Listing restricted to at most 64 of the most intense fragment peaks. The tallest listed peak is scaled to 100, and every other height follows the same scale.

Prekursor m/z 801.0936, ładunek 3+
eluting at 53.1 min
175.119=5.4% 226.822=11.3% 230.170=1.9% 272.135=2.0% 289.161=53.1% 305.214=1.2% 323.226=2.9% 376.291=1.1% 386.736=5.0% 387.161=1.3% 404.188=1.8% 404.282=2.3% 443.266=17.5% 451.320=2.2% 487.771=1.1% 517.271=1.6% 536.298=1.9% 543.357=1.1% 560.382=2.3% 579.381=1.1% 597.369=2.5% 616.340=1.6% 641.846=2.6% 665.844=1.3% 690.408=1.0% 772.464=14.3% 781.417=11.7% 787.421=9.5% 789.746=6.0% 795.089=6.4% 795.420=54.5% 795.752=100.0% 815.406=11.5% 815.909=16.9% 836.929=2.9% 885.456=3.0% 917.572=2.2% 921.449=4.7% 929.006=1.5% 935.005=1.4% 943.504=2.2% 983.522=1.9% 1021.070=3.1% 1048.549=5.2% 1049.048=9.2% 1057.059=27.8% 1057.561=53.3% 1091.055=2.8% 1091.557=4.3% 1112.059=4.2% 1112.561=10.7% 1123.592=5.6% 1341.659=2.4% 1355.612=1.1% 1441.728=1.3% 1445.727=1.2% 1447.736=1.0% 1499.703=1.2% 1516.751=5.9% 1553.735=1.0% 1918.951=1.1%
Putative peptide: [TMTpro]-VRPDMAQNNADRLVIDGGR (99%)
PTMs: a TMTpro tag on the N-terminus | Molecular formula: C93[13C]7H170N32[15N]2O32S | Monoisotopic mass: 2400.2617 Da | Bond coverage: 12 of 18 | Neutral mass: 2400.259 Da | Order not shown by the fragments: P3-D4, M5-A6, Q7-N9, A10-D11
Fragment annotation: y1 (175.119), y3 (289.161), y4 (404.188), y5 (517.271), y6 (616.340), y8++ (443.266), y10++ (536.298), y15++ (815.406), y17++ (921.449), b1 (404.282), b2 (560.382), b4 (772.464), b4++ (386.736), b6++ (487.771), b9++ (665.844), b11 (1516.751), b12++ (836.929), b16++ (1057.059), y3-NH3 (272.135), y4-NH3 (387.161), y9-NH3 (983.522), b2-NH3 (543.357), b16-NH3++ (1048.549), a1 (376.291), p-H2O+++ (795.089), p-NH3+++ (795.420), tag ion (305.214), p-NH3+++ M+1 (795.752), y15++ M+1 (815.909), b16-NH3++ M+1 (1049.048), b16++ M+1 (1057.561)

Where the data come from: The proteins had been digested by trypsin. MS/MS acquired on Orbitrap Fusion Lumos.